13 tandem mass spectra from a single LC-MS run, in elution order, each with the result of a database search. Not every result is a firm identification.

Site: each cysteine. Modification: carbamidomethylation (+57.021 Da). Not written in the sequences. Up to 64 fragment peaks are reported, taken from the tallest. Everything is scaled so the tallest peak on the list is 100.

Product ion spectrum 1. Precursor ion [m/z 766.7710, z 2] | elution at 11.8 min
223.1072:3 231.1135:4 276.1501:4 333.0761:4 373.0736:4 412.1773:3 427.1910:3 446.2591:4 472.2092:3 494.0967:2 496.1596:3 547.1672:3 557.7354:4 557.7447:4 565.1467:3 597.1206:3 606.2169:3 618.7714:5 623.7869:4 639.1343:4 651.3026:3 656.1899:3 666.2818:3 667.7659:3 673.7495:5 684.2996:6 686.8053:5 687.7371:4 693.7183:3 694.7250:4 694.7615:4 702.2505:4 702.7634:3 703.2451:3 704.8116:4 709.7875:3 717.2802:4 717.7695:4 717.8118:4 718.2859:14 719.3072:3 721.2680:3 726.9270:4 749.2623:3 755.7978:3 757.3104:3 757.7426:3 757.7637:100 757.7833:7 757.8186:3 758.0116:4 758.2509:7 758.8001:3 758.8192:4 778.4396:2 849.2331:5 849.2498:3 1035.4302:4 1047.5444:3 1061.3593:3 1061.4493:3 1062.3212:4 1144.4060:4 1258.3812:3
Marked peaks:
- 606.2169: y_4
- 849.2498: y_5 +Y(+79.97)
- 673.7495: y_9²⁺
- 702.2505: y_10²⁺ +G
- 472.2092: b_4
- 684.2996: b_6 +PD
- 693.7183: b_10²⁺
- 666.2818: b_6-H2O
- 757.7637: precursor-H2O²⁺
- 758.2509: precursor-NH3²⁺
Assignment: EGREPDY(+79.97)SEY(+79.97)K - 0.90 or EGREPDY(+79.97)S(+79.97)EYK - 0.10
The site of the modification is ambiguous.
Monoisotopic mass: 1531.5269 Da; Error: +0.3 ppm; Source protein: SURP and G-patch domain-containing protein 1 (SUGP1, Q8IWZ8)

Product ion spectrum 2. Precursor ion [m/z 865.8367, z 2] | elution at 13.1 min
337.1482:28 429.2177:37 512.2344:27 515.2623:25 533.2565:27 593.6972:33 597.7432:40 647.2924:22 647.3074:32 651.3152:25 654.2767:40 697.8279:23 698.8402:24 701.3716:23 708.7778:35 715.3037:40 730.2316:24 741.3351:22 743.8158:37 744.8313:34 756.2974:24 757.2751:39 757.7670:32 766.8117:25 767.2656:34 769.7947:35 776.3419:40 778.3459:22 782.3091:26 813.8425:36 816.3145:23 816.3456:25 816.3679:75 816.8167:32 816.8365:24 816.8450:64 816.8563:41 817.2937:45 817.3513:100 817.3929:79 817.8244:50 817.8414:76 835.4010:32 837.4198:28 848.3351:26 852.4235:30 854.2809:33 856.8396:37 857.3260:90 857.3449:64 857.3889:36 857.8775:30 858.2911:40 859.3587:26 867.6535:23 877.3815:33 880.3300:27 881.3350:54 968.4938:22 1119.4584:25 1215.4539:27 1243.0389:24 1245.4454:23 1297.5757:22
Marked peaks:
- 533.2565: y_4
- 647.2924: y_5 +N
- 776.3419: y_6 +E
- 877.3815: y_7 +T
- 816.3145: y_13²⁺
- 854.2809: b_7
- 757.7670: y_12-H2O²⁺
- 512.2344: b_5-H3PO4
- 756.2974: b_7-H3PO4
- 857.3449: b_8-H3PO4
- 816.8450: precursor-H3PO4²⁺
- 856.8396: precursor-H2O²⁺
- 857.3260: precursor-NH3²⁺
- 816.8167: y_13²⁺ M+1
- 817.3513: precursor-H3PO4²⁺ M+1
Assignment: VVDES(+79.97)DETENQEEK - 0.90
Monoisotopic mass: 1729.6567 Da; Error: +1.2 ppm; Source protein: WD repeat and HMG-box DNA-binding protein 1 (WDHD1, O75717)

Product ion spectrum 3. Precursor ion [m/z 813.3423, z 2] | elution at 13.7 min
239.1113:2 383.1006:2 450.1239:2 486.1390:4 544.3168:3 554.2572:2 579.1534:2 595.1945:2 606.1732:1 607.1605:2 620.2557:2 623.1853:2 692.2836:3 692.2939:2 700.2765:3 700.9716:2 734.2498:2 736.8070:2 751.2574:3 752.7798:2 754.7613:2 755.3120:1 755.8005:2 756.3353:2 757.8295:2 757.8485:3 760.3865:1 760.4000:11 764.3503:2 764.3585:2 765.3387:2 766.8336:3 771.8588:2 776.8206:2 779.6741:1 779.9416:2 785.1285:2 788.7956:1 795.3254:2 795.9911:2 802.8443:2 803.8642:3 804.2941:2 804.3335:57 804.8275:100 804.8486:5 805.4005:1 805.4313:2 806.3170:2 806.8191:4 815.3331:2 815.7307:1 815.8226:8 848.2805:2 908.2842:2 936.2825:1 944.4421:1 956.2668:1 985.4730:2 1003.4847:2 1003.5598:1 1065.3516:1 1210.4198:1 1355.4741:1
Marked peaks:
- 544.3168: y_5
- 760.4000: y_7 +SE
- 1003.4847: y_9 +QD
- 692.2836: y_11²⁺ +Y(+79.97)H
- 486.1390: b_3 +QNY(+79.97)
- 623.1853: b_4 +H
- 751.2574: b_5 +Q
- 985.4730: y_9-H2O
- 606.1732: b_4-NH3
- 848.2805: b_6-H2O
- 936.2825: b_7-NH3
- 1065.3516: b_8-NH3
- 764.3503: precursor-H3PO4²⁺
- 804.3335: precursor-H2O²⁺
- 804.8275: precursor-NH3²⁺
Assignment: QNY(+79.97)HQDSEAAINR - 0.99
Monoisotopic mass: 1624.6631 Da; Error: +4.3 ppm; Source protein: Ferritin heavy chain (FTH1, P02794)

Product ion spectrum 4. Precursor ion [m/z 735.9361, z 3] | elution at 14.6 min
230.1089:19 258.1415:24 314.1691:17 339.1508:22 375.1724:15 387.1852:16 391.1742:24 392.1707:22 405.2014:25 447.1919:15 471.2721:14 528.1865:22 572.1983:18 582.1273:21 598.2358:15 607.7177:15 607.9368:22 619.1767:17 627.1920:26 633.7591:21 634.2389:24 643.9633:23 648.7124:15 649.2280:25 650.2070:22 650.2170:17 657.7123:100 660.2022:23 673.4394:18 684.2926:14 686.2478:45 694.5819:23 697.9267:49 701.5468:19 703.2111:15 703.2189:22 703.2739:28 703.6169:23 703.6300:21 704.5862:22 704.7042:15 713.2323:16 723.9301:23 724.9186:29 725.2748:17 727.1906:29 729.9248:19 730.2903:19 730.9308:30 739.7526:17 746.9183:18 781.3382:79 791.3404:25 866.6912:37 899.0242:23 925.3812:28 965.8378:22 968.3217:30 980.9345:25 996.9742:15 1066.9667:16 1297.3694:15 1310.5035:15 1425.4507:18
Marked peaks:
- 684.2926: y_5
- 781.3382: y_6 +P
- 391.1742: y_6²⁺
- 1297.3694: b_10
- 1425.4507: b_11 +Q
- 713.2323: b_11²⁺
- 704.7042: b_11-NH3²⁺
- 703.2739: precursor-H3PO4³⁺
- 729.9248: precursor-H2O³⁺
Assignment: DGSSNHVY(+79.97)NY(+79.97)QPCDHPR - 0.25 or DGSS(+79.97)NHVY(+79.97)NYQPCDHPR - 0.10 or DGSS(+79.97)NHVYNY(+79.97)QPCDHPR - 0.10 or DGS(+79.97)SNHVY(+79.97)NYQPCDHPR - 0.05
The site of the modification is ambiguous.

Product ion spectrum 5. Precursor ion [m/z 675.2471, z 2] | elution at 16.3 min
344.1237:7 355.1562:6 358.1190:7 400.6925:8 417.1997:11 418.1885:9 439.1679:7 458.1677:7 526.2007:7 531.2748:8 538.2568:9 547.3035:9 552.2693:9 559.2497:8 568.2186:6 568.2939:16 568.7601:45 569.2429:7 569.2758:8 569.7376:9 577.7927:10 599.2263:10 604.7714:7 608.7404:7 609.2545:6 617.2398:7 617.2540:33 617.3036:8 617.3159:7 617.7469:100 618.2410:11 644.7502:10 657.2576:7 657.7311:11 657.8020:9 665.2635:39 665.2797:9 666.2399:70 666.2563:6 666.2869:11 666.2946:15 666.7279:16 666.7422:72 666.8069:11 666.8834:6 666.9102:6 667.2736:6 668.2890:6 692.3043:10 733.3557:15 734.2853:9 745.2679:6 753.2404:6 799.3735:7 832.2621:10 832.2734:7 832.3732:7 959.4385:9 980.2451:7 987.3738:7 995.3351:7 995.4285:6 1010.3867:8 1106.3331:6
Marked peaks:
- 439.1679: y_3 +S(+79.97)PR
- 568.2186: y_4 +E
- 665.2635: y_5 +P
- 832.2621: y_6 +S(+79.97)
- 995.3351: y_7 +Y
- 355.1562: b_3 +QPE
- 734.2853: y_6-H3PO4
- 666.2399: precursor-H2O²⁺
- 666.7279: precursor-NH3²⁺
Assignment: QPEYS(+79.97)PES(+79.97)PR - 0.98
Monoisotopic mass: 1348.4738 Da; Error: +4.3 ppm; Source protein: Coiled-coil domain-containing protein 86 (CCDC86, Q9H6F5)

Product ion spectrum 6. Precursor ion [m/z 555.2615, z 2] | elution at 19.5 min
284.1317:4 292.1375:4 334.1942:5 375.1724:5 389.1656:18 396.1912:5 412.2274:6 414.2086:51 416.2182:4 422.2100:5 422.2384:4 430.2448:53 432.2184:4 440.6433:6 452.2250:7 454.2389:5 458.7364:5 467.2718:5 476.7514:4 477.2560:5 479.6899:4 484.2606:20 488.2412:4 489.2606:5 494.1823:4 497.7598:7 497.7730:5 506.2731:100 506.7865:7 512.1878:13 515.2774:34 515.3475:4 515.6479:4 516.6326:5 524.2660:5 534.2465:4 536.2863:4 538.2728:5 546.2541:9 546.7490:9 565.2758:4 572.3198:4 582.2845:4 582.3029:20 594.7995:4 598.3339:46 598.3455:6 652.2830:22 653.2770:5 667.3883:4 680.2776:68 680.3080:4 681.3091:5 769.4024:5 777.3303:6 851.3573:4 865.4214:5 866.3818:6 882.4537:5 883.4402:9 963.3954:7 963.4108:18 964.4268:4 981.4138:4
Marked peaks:
- 430.2448: y_3 +PWK
- 598.3339: y_5 +PA
- 866.3818: y_7 +TS(+79.97)
- 512.1878: b_4
- 680.2776: b_6 +PA
- 777.3303: b_7 +P
- 389.1656: b_7²⁺
- 963.4108: b_8 +W
- 484.2606: y_4-NH3
- 414.2086: b_4-H3PO4
- 582.3029: b_6-H3PO4
- 652.2830: a_6
- 506.2731: precursor-H3PO4²⁺
- 546.2541: precursor-H2O²⁺
- 546.7490: precursor-NH3²⁺
Assignment: SRTS(+79.97)PAPWK - 0.90 or SRT(+79.97)SPAPWK - 0.05
The site of the modification is ambiguous.
Monoisotopic mass: 1108.5067 Da; Error: +1.6 ppm; Source protein: Serine/arginine repetitive matrix protein 2 (SRRM2, Q9UQ35)

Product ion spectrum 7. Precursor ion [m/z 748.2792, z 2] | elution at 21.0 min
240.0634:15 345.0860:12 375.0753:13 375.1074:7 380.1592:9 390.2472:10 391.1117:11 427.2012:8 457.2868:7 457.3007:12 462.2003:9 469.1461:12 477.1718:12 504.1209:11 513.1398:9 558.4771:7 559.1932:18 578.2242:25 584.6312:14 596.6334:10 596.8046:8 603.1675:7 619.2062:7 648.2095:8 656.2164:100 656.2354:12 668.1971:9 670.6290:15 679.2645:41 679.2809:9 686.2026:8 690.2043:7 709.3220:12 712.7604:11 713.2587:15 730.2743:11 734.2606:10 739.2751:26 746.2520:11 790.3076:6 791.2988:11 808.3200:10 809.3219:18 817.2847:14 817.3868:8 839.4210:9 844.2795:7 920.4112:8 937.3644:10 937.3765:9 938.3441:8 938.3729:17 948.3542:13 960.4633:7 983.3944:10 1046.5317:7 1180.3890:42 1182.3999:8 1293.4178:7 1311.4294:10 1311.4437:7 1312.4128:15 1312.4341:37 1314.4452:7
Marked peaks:
- 477.1718: y_3 +Y(+79.97)SK
- 578.2242: y_4 +T
- 679.2645: y_5 +T
- 808.3200: y_6 +E
- 937.3644: y_7 +E
- 1180.3890: y_8 +Y(+79.97)
- 1311.4294: y_9 +M
- 656.2164: y_9²⁺
- 712.7604: y_10²⁺ +I
- 559.1932: b_4
- 817.2847: b_6 +EE
- 790.3076: y_6-H2O
- 791.2988: y_6-NH3
- 1293.4178: y_9-H2O
- 739.2751: precursor-H2O²⁺
- 504.1209: MY(+79.97)E internal
- 603.1675: Y(+79.97)EET internal
- 713.2587: y_10²⁺ M+1
Assignment: AIMY(+79.97)EETTY(+79.97)SK - 0.99
Monoisotopic mass: 1494.5391 Da; Error: +3.2 ppm; Source protein: DNA mismatch repair protein Msh6 (MSH6, P52701)

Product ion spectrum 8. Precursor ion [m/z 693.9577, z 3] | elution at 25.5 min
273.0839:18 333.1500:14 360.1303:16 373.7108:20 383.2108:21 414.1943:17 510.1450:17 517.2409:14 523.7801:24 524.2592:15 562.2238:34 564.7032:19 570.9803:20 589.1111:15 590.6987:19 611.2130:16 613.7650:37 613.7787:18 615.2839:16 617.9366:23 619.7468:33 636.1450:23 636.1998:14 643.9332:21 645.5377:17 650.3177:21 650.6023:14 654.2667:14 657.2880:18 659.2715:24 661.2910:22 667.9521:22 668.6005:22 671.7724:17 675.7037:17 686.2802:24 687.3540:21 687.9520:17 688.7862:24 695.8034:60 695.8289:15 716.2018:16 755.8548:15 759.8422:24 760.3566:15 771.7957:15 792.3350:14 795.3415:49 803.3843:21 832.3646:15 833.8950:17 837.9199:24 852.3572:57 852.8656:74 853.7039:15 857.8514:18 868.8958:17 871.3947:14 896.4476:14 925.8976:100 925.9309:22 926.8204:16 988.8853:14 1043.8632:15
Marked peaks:
- 383.2108: y_3 +HAR
- 613.7650: y_9²⁺
- 795.3415: y_12²⁺ +AEY
- 852.3572: y_13²⁺ +N
- 925.8976: y_14²⁺ +F
- 562.2238: b_5
- 661.2910: precursor-H3PO4³⁺
- 687.9520: precursor-H2O³⁺
- 852.8656: y_13²⁺ M+1
Assignment: NDFNAEYSEY(+79.97)RDLHAR - 0.80 or NDFNAEY(+79.97)SEYRDLHAR - 0.05
The site of the modification is ambiguous.
Source protein: RNA polymerase II elongation factor ELL (ELL, P55199)

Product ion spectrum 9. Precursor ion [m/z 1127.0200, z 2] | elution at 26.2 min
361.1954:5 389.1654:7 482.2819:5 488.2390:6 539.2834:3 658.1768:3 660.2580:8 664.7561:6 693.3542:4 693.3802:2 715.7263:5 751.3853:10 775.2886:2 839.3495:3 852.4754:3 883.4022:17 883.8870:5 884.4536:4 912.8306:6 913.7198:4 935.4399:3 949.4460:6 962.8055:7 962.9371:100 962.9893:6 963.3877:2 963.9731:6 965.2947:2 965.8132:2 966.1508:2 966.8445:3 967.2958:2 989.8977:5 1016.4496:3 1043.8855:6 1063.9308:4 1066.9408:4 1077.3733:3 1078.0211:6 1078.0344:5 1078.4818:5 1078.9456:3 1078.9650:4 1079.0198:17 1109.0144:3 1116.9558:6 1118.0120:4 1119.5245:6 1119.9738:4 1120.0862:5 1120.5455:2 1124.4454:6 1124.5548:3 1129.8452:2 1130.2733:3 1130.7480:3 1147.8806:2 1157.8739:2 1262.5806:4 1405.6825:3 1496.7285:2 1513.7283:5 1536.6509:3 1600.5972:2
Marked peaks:
- 482.2819: y_4
- 751.3853: y_7 +PGD
- 883.4022: y_17²⁺
- 389.1654: b_4
- 488.2390: b_5 +V
- 1078.0344: precursor-H3PO4²⁺
- 1118.0120: precursor-H2O²⁺
Assignment: ATSEVPGSQAS(+79.97)PNPVPGDGLHR - 0.55

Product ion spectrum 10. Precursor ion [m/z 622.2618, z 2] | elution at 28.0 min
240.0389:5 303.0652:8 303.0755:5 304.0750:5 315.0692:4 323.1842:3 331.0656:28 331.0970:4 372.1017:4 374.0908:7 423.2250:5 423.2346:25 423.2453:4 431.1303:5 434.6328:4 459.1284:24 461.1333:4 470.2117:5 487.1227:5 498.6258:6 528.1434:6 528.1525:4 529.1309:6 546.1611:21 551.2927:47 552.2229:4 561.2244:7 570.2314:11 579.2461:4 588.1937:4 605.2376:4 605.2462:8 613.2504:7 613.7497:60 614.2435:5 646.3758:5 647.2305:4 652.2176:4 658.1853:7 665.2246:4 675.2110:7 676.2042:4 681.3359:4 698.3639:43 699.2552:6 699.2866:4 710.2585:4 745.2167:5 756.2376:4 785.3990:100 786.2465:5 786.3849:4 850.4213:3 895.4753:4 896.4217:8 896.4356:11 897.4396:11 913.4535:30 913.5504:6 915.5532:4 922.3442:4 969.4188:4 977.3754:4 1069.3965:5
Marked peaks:
- 423.2346: y_3 +TFR
- 551.2927: y_4 +Q
- 698.3639: y_5 +F
- 785.3990: y_6 +S
- 913.4535: y_7 +Q
- 331.0656: b_2 +SY(+79.97)
- 459.1284: b_3 +Q
- 546.1611: b_4 +S
- 922.3442: b_7 +FQT
- 1069.3965: b_8 +F
- 681.3359: y_5-NH3
- 896.4217: y_7-NH3
- 570.2314: y_8-NH3²⁺
- 528.1525: b_4-H2O
- 529.1309: b_4-NH3
- 675.2110: b_5-H2O
- 676.2042: b_5-NH3
- 303.0755: a_2
- 431.1303: a_3
- 613.2504: precursor-H2O²⁺
- 613.7497: precursor-NH3²⁺
Assignment: SY(+79.97)QSFQTFR - 0.99
Monoisotopic mass: 1242.5071 Da; Error: +1.6 ppm; Source protein: General transcription factor 3C polypeptide 1 (GTF3C1, Q12789)

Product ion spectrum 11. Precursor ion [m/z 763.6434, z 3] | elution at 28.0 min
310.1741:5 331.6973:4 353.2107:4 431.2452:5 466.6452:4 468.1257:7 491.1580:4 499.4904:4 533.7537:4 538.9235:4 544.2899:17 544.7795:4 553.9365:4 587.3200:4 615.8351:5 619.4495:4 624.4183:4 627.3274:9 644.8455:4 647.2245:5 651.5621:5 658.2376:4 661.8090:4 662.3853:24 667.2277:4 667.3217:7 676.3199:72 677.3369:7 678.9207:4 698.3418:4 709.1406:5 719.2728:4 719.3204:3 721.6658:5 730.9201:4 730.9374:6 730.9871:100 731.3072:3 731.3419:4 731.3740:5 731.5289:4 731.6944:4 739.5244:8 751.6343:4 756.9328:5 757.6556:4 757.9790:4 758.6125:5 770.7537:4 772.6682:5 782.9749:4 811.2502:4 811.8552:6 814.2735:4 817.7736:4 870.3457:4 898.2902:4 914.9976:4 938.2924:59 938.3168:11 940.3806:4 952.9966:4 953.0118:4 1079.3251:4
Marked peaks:
- 310.1741: y_2 +YK
- 662.3853: y_6
- 331.6973: y_6²⁺
- 431.2452: y_8²⁺ +AQ
- 544.2899: y_10²⁺ +PE
- 676.3199: y_12²⁺ +PS(+79.97)
- 468.1257: b_3 +HY(+79.97)S
- 938.2924: b_7
- 814.2735: b_13²⁺
- 627.3274: y_12-H3PO4²⁺
- 667.3217: y_12-H2O²⁺
- 870.3457: b_15-H3PO4²⁺
- 730.9871: precursor-H3PO4³⁺
- 757.9790: precursor-NH3³⁺
Assignment: HY(+79.97)SPEDEPS(+79.97)PEAQPIAAYK - 0.80 or HYS(+79.97)PEDEPS(+79.97)PEAQPIAAYK - 0.05
The site of the modification is ambiguous.
Source protein: Uncharacterized protein FLJ45252 (Q6ZSR9)

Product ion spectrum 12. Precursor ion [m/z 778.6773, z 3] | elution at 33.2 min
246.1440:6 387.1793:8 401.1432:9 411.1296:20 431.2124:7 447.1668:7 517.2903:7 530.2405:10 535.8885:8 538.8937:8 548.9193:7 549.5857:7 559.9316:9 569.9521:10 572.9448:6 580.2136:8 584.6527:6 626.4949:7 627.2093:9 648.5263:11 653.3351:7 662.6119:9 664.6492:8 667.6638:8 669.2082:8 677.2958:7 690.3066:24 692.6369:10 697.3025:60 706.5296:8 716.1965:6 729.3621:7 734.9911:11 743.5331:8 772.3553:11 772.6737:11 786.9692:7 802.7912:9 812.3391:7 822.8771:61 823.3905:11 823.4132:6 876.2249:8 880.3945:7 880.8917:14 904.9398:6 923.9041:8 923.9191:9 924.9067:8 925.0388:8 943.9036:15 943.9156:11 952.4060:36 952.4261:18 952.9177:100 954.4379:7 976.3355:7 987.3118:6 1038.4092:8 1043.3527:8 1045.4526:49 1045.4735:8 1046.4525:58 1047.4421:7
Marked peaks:
- 517.2903: y_5
- 822.8771: y_14²⁺
- 880.3945: y_15²⁺ +D
- 923.9041: y_16²⁺ +S
- 952.4060: y_17²⁺ +G
- 1045.4526: y_18²⁺ +W
- 697.3025: y_18³⁺
- 431.2124: b_3 +MLW
- 943.9036: y_17-NH3²⁺
- 772.6737: precursor-H2O³⁺
- 880.8917: y_15²⁺ M+1
Assignment: MLWGSDPY(+79.97)PHAEPQQATTPK - 0.90
Monoisotopic mass: 2333.0188 Da; Error: -3.7 ppm; Source protein: Protein PRRC2C (PRRC2C, Q9Y520)

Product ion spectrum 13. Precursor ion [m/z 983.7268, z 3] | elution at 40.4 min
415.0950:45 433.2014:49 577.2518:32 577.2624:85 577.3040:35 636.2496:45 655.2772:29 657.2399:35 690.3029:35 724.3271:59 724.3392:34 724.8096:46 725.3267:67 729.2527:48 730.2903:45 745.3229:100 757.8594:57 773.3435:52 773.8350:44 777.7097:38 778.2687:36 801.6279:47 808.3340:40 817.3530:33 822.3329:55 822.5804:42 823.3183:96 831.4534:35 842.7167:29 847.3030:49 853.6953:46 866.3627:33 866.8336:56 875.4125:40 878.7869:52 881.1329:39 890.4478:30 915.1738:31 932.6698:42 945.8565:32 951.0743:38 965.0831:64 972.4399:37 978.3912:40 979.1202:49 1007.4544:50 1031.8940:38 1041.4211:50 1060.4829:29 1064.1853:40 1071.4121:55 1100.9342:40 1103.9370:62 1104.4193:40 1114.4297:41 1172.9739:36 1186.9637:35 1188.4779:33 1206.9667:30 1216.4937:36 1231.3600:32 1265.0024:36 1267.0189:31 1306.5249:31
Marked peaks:
- 433.2014: y_3 +EER
- 577.2624: y_5 +GS
- 724.3271: y_6 +F
- 972.4399: y_8 +TF
- 1306.5249: y_11 +SCS
- 1216.4937: y_21²⁺
- 1265.0024: y_22²⁺ +P
- 636.2496: b_10²⁺
- 822.3329: b_14²⁺
- 945.8565: b_16²⁺ +SC
- 1186.9637: b_20²⁺
- 773.3435: b_14-H3PO4²⁺
- 1104.4193: b_19-H2O²⁺
- 1206.9667: b_21-NH3²⁺
- 951.0743: precursor-H3PO4³⁺
Assignment: RPS(+79.97)PPEPWDEEDGASCSTFFGSEER - 0.85
Monoisotopic mass: 2948.1596 Da; Error: -0.4 ppm; Source protein: PHD and RING finger domain-containing protein 1 (PHRF1, Q9P1Y6)

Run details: The sample comes from Homo sapiens. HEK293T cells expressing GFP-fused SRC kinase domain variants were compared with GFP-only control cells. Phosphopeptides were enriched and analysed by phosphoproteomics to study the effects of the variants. Conditions of this sample: strain: HEK293T; material: cell lysate; extract: TiO2 phosphopeptide enrichment. Protein cleavage by trypsin.